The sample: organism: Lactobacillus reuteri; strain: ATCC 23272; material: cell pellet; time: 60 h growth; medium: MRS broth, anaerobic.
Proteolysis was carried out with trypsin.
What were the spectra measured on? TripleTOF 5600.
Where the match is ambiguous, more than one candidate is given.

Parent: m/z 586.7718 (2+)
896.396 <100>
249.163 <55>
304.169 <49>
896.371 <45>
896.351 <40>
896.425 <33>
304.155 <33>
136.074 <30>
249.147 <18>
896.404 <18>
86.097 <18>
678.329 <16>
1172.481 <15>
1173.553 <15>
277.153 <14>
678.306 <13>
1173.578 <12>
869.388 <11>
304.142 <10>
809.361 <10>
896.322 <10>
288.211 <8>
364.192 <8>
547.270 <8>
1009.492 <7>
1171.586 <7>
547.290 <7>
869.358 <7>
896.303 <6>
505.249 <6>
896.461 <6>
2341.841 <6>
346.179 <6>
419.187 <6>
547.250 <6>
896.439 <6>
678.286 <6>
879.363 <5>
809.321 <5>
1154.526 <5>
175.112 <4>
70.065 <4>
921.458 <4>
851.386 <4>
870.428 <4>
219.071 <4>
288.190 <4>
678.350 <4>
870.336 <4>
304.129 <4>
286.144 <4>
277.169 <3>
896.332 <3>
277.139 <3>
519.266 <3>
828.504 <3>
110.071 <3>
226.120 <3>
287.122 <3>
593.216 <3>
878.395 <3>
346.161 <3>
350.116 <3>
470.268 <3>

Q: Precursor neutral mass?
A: A neutral mass of 1171.529 Da follows from (m/z − 1.00728) × 2.

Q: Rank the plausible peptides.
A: YISMMKDER 0.99

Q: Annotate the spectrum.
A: immonium L/I at 86.10; immonium Y at 136.07; a2 at 249.16; b2 at 277.15; y2-H2O at 286.14; y2 at 304.16; b3-H2O at 346.18; internal SMM at 350.12; b3 at 364.19; y3 at 419.19; y8^2 at 505.25; y4 at 547.29; y5 at 678.33; y6 at 809.36; b7-H2O at 851.39; b7 at 869.39; y7-H2O at 878.40; y7-NH3 at 879.36; y7 at 896.40; y8 at 1009.49